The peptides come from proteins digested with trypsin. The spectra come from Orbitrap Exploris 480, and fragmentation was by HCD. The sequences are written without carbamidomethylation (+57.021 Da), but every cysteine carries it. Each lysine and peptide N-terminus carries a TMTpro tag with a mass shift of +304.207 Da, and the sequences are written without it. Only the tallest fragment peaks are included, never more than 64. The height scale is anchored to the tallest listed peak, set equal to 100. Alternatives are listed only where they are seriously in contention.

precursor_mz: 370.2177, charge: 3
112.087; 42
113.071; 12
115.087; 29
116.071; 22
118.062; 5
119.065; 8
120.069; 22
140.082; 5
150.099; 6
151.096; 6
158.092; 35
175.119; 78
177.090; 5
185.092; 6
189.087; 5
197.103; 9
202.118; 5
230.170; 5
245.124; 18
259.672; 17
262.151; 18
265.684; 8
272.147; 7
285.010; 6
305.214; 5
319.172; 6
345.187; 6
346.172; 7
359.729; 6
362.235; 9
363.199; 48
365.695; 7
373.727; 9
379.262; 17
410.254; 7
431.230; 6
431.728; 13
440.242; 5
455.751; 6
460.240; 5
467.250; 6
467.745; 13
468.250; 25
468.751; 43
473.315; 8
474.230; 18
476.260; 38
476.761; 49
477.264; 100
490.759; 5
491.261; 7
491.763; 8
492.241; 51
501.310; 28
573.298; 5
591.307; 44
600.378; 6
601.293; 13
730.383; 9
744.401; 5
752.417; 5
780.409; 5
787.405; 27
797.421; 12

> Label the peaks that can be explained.
175.119 = y1 | 262.151 = y2 | 363.199 = y3 | 492.241 = y4 | 591.307 = y5 | 362.235 = b1 | 259.672 = b2++ | 373.727 = b4++ | 158.092 = y1-NH3 | 245.124 = y2-NH3 | 345.187 = y3-H2O | 346.172 = y3-NH3 | 474.230 = y4-H2O | 573.298 = y5-H2O | 730.383 = y6-NH3 | 365.695 = y6-NH3++ | 501.310 = b2-NH3 | 600.378 = b3-NH3 | 112.087 = R-NH3 immonium | 305.214 = whole tag

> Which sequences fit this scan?
GRVETSR - 99%

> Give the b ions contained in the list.
b1, b2 and b4.

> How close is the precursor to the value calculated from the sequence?
Compared with the calculated m/z (370.2180), the error amounts to -0.8 ppm.

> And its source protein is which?
Matrin-3 (MATR3, P43243), residues 392 to 398.